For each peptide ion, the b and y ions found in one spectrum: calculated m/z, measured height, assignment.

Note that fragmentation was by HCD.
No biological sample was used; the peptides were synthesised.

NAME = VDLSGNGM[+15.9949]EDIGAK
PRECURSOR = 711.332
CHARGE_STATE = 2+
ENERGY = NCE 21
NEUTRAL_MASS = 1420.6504
    (147.113, 9%) y1
    (215.103, 14%) b2
    (218.150, 5%) y2
    (275.171, 42%) y3
    (328.187, 31%) b3
    (388.255, 16%) y4
    (415.219, 28%) b4
    (472.240, 8%) b5
    (503.282, 6%) y5
    (504.227, 2%) y10++
    (547.743, 26%) y11++
    (586.283, 14%) b6
    (604.285, 100%) y12++
    (632.325, 10%) y6
    (661.798, 17%) y13++
    (779.360, 7%) y7
    (790.340, 4%) b8
    (836.382, 37%) y8
    (919.383, 1%) b9
    (950.425, 22%) y9
    (1007.446, 60%) y10
    (1034.410, 8%) b10
    (1094.478, 63%) y11
    (1147.494, 14%) b11
    (1207.562, 8%) y12
    (1275.552, 5%) b13
    (1322.589, 2%) y13
//

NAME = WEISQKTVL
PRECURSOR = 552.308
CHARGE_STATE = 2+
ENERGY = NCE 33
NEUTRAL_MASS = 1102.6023
    (132.102, 23%) y1
    (231.170, 14%) y2
    (316.129, 100%) b2
    (332.218, 1%) y3
    (429.213, 10%) b3
    (437.227, 4%) b7++
    (460.313, 28%) y4
    (486.761, 5%) b8++
    (516.245, 2%) b4
    (588.372, 7%) y5
    (644.304, 5%) b5
    (675.404, 28%) y6
    (772.399, 4%) b6
    (788.488, 24%) y7
    (873.446, 14%) b7
    (917.530, 10%) y8
    (972.515, 7%) b8
//

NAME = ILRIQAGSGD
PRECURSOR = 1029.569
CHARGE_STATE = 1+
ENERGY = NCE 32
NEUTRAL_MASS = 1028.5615
    (227.175, 39%) b2
    (383.277, 100%) b3
    (406.157, 16%) y5
    (496.361, 21%) b4
    (534.215, 22%) y6
    (624.419, 27%) b5
    (803.401, 21%) y8
    (896.531, 39%) b9
    (916.485, 10%) y9
//

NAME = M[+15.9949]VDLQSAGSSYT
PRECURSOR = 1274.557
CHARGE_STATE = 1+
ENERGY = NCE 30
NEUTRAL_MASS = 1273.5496
    (247.111, 41%) b2
    (362.138, 100%) b3
    (475.222, 46%) b4
    (585.251, 9%) y6
    (603.281, 25%) b5
    (672.284, 20%) y7
    (690.313, 18%) b6
    (761.350, 9%) b7
    (800.342, 9%) y8
    (818.371, 6%) b8
//

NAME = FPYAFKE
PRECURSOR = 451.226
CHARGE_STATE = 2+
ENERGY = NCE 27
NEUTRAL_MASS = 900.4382
    (148.060, 10%) y1
    (245.128, 12%) b2
    (276.155, 6%) y2
    (329.166, 2%) y5++
    (377.692, 100%) y6++
    (408.192, 3%) b3
    (423.224, 11%) y3
    (479.229, 8%) b4
    (494.261, 17%) y4
    (626.297, 3%) b5
    (657.324, 37%) y5
    (754.392, 31%) b6
//

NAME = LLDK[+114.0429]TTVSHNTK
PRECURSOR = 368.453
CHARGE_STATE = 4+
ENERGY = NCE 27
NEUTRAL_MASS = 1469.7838
    (147.113, 13%) y1
    (227.175, 17%) b2
    (248.160, 6%) y2
    (250.135, 8%) y4++
    (292.674, 2%) b4++
    (293.651, 22%) y5++
    (342.202, 4%) b3
    (343.185, 19%) y6++
    (362.203, 24%) y3
    (377.204, 2%) y9+++
    (393.709, 21%) y7++
    (415.546, 10%) y10+++
    (442.233, 2%) b11+++
    (444.233, 30%) y8++
    (453.241, 12%) y11+++
    (499.262, 26%) y4
    (555.301, 2%) b9++
    (565.302, 8%) y9++
    (586.294, 100%) y5
    (622.815, 15%) y10++
    (685.363, 32%) y6
    (786.410, 17%) y7
    (887.458, 20%) y8
//

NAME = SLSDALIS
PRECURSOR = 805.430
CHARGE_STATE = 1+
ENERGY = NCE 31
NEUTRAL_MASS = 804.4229
    (201.123, 37%) b2
    (219.134, 6%) y2
    (288.155, 12%) b3
    (403.182, 29%) b4
    (474.219, 100%) b5
    (587.304, 67%) b6
    (700.388, 8%) b7
//

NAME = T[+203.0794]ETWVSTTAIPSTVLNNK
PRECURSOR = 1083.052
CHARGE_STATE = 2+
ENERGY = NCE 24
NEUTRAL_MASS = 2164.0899
    (261.156, 3%) y2
    (375.199, 4%) y3
    (488.283, 7%) y4
    (587.351, 2%) y5
    (775.431, 1%) y7
    (815.944, 1%) y15++
    (866.467, 3%) y16++
    (872.484, 100%) y8
    (985.568, 20%) y9
    (1056.605, 16%) y10
    (1157.652, 12%) y11
    (1258.700, 9%) y12
    (1345.732, 32%) y13
    (1444.801, 7%) y14
    (1630.880, 1%) y15
//

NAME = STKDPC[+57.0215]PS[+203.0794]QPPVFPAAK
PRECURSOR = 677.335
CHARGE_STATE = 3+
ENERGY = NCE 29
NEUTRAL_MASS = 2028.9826
    (147.113, 5%) y1
    (189.087, 4%) b2
    (218.150, 5%) y2
    (289.187, 2%) y3
    (317.182, 7%) b3
    (365.218, 3%) y7++
    (386.240, 47%) y4
    (393.676, 2%) b7++
    (413.745, 41%) y8++
    (432.209, 62%) b4
    (529.262, 2%) b5
    (533.308, 18%) y5
    (632.377, 1%) y6
    (689.292, 31%) b6
    (729.429, 16%) y7
    (826.482, 100%) y8
    (954.541, 5%) y9
//

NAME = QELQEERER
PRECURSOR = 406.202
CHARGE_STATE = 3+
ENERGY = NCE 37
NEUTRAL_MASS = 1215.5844
    (175.119, 100%) y1
    (230.635, 32%) y3++
    (258.108, 7%) b2
    (295.156, 78%) y4++
    (304.162, 31%) y2
    (359.678, 33%) y5++
    (423.707, 69%) y6++
    (480.249, 75%) y7++
    (521.744, 5%) b8++
    (544.770, 11%) y8++
    (589.305, 6%) y4
//